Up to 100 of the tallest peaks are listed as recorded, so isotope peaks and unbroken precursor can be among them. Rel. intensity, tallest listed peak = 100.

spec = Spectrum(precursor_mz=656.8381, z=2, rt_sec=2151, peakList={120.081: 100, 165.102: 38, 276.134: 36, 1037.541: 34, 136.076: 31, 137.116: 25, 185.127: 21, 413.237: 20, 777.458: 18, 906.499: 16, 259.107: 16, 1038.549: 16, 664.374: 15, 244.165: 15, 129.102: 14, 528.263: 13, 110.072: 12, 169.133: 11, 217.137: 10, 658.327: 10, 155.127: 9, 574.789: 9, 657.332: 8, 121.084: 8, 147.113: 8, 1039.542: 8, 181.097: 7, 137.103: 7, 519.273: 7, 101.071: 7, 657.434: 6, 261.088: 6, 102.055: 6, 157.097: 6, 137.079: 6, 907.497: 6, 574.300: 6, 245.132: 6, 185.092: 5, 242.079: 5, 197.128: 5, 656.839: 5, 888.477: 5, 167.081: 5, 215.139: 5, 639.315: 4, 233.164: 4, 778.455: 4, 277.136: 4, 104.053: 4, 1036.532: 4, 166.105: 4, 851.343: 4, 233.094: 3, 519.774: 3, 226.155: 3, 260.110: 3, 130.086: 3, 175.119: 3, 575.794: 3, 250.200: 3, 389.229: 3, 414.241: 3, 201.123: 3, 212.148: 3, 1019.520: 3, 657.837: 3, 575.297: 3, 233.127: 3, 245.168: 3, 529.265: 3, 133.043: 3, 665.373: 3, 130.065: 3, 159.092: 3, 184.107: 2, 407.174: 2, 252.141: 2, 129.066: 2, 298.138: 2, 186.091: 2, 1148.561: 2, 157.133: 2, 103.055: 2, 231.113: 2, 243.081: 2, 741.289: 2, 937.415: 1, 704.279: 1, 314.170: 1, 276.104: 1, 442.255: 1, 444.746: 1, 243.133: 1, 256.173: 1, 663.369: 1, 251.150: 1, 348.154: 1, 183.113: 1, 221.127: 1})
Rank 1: FQMELK(+8)DVER(+10), very strong, 99%
Modified residues: a heavy SILAC label on K6 and a heavy SILAC label on R10
Elemental formula: C44[13C]12H91N9[15N]6O18S
Calculated mass: 1311.6612 Da
Matched intensity: 55%
Backbone bonds with an ion: 8 of 9
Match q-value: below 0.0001
From protein: DNA repair protein RAD50 (RAD50, Q92878)
Protein positions: 798-807
Neutral mass: 1311.662 Da
Fragment matches: 101.071 -> immonium Q | 102.055 -> immonium E | 104.053 -> immonium M | 120.081 -> immonium F | 121.084 -> immonium F iso1 | 185.127 -> y1 | 215.139 -> int EL-CO | 233.094 -> int ME-CO | 243.081 -> int ME-H2O | 243.133 -> int EL | 250.200 -> int LK(+8) | 252.141 -> int K(+8)D | 259.107 -> b2-NH3 | 260.110 -> b2-NH3 iso1 | 261.088 -> int ME | 276.134 -> b2 | 277.136 -> b2 iso1 | 314.170 -> y2 | 389.229 -> y6^2+ | 407.174 -> b3 | 413.237 -> y3 | 414.241 -> y3 iso1 | 444.746 -> y7-H2O^2+ | 519.273 -> y8^2+ | 519.774 -> y8^2+ iso1 | 528.263 -> y4 | 529.265 -> y4 iso1 | 574.300 -> y9-H2O^2+ | 574.789 -> y9-NH3^2+ | 656.839 -> prec^2+ | 664.374 -> y5 | 665.373 -> y5 iso1 | 777.458 -> y6 | 778.455 -> y6 iso1 | 906.499 -> y7 | 907.497 -> y7 iso1 | 1019.520 -> y8-H2O | 1037.541 -> y8 | 1038.549 -> y8 iso1

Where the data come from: Organism(s): Homo sapiens. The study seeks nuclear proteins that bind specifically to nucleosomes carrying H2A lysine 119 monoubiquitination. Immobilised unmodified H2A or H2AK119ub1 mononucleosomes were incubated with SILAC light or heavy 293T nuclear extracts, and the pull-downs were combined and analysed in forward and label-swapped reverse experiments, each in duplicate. Experimental condition: strain: HEK293T; material: nuclear extract pull-down; extract: mononucleosome pull-down, in-gel digest; bait: H2AK119ub1 mononucleosome and unmodified H2A mononucleosome mixed. Digestion of the proteins employed trypsin. Spectra were recorded on Q Exactive using HCD fragmentation.